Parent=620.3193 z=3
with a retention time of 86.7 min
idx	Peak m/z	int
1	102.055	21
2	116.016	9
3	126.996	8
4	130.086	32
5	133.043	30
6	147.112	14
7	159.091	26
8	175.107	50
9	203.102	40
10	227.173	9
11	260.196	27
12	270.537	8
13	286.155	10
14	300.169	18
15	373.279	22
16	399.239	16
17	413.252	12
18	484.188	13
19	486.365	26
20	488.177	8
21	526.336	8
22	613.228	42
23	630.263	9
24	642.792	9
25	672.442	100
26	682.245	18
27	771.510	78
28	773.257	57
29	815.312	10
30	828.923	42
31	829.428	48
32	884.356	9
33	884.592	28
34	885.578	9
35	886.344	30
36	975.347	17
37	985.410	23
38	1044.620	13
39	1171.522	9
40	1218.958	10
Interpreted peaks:
y1 +K 147.112
y2 +L 260.196
y3 +L 373.279
y4 +L 486.365
y5 +W 672.442
y6 +V 771.510
y7 +I 884.592
y8 +C(+57.02) 1044.620
y13^2+ 828.923
b2 +TT 203.102
b7 815.312
b8 +C(+57.02) 975.347
y1-NH3 130.086
a2 175.107
LL internal 227.173
VW internal 286.155
WL internal 300.169
IVW internal 399.239
WLL internal 413.252
WLLL internal 526.336
PPC(+57.02)EE internal 613.228
PPC(+57.02)EEC(+57.02) internal 773.257
Imm-E 102.055
Imm-C(cam) 133.043
Imm-W 159.091
y13^2+ 13C 829.428
Peptide candidates:
  TTPPC(+57.02)EEC(+57.02)IVWLLLK	high, 99%
Modified residues: carbamidomethylation on C5 and carbamidomethylation on C8
Chemical formula: C84H135N19O24S2
Matched intensity: 82%
Bond coverage: 9 of 14
Protein: Carbonic anhydrase 3 (CA3, P07451)
Taxon: Homo sapiens
Measured neutral mass: 1857.936 Da
Residues whose order the peaks leave open: P3-E7

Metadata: The origin of the sample is Homo sapiens. These are HCD spectra.